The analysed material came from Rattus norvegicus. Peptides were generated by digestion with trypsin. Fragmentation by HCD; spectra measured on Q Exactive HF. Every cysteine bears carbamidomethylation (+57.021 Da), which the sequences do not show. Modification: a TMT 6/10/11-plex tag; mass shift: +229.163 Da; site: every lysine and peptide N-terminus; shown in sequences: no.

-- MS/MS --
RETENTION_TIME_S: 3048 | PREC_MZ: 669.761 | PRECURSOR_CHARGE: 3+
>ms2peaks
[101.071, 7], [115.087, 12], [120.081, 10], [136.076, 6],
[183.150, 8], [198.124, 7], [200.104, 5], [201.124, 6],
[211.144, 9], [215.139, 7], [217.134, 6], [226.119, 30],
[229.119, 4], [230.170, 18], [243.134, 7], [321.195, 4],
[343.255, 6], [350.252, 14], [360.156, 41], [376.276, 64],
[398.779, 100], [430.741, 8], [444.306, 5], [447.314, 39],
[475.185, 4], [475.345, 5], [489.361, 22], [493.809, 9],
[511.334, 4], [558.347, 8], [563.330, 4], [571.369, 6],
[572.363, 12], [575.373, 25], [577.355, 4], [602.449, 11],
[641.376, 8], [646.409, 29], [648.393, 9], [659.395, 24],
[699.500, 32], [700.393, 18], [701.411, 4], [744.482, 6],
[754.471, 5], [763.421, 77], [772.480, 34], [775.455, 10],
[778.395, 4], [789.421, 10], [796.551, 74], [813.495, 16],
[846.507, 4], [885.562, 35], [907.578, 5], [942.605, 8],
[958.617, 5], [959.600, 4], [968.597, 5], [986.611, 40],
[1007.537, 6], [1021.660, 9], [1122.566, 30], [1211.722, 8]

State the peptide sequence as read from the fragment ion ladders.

At charge 3+, a precursor m/z of 669.761 gives a neutral mass of 2006.261 Da.

y series from the C-terminal end, starting value H2O + H+ (19.018):
y1 376.276: +357.258 = K(+229.16)
y2 489.361: +113.085 = L/I
y3 602.449: +113.088 = L/I
y4 699.500: +97.051 = P
y5 796.551: +97.051 = P
y7 1021.660: +225.109 = perhaps P + Q (order unknown)
Intact peptide (MH+) less the final y ion: 985.61 = an unassigned stretch

b ions: N-terminus first, starting mass one proton (1.007):
b2 444.306: +443.299 = perhaps L/I + T, after taking off the terminal +229.16 (order unknown)
b3 572.363: +128.057 = Q
b4 659.395: +87.032 = S
b5 772.480: +113.085 = L/I
b6 885.562: +113.082 = L/I
b7 986.611: +101.049 = T
b9 1211.722: +225.111 = perhaps P + Q (order unknown)

Partial sequence: <443.299>QSLLT<225.111>PPLLK. Any L could be I.

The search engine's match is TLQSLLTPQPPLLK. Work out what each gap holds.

- (+229.16)-TL: calculated 443.295, observed 443.299
- PQ: calculated 225.111, observed 225.111
Calculated mass 2006.255 Da; observed 2006.261 Da.

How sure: secure
Fragment ions: 376.276 [y1], 489.361 [y2], 602.449 [y3], 699.500 [y4], 350.252 [y4++], 796.551 [y5], 398.779 [y5++], 1021.660 [y7], 511.334 [y7++], 444.306 [b2], 572.363 [b3], 659.395 [b4], 772.480 [b5], 885.562 [b6], 986.611 [b7], 1211.722 [b9], 907.578 [y6-NH3], 641.376 [b4-H2O], 754.471 [b5-H2O], 968.597 [b7-H2O], 744.482 [a5], 958.617 [a7], 183.150 [int. PL-CO], 198.124 [int. PQ-CO], 201.124 [int. SL], 211.144 [int. PL], 215.139 [int. LT], 226.119 [int. PQ], 101.071 [imm. Q], 230.170 [tag ion]